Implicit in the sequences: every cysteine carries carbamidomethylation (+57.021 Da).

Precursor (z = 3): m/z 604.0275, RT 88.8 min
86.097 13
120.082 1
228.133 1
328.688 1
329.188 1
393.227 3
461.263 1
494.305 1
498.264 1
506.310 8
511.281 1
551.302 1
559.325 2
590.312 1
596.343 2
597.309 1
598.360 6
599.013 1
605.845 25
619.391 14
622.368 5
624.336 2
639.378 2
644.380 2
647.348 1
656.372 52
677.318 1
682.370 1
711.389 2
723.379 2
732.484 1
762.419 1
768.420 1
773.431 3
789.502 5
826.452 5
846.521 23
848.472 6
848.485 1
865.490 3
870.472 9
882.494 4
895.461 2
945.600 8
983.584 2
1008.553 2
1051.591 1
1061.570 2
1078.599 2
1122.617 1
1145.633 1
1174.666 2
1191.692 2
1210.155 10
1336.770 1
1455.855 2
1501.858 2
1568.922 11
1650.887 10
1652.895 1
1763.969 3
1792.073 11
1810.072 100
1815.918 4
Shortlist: {"QLLRQPEVGGLIIFAR": "99%"}
Mods: none; Chemical formula: C83H140N24O21; Theoretical neutral mass: 1809.0625 Da; Error: -1.0 ppm; Bonds covered: 9 of 15; Order not shown by the fragments: Q1-L2, R4-E7, F14-R16
Assigned peaks:
ion	m/z
prec	1810.072
y8	846.521
y5	619.391
Imm-L/I	86.097
y14	1568.922
y9	945.600
y4	506.310
prec-NH3+++	598.360
b7-NH3	848.472
y7	789.502
b5-NH3	622.368
b7	865.490
y3	393.227
b12-NH3++	644.380
b11-NH3	1174.666
b11++	596.343
b10	1078.599
y13	1455.855
b11	1191.692
b10-NH3	1061.570
y6	732.484
internal GGL	228.133
b4-NH3	494.305
Imm-F	120.082

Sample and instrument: Material from Pseudomonas fluorescens was analysed. The sample: material: cells; medium: BHI broth; time: 24 h growth; extract: whole-cell lysate, tryptic digest. The protease used was trypsin. Spectrometer: TripleTOF 6600.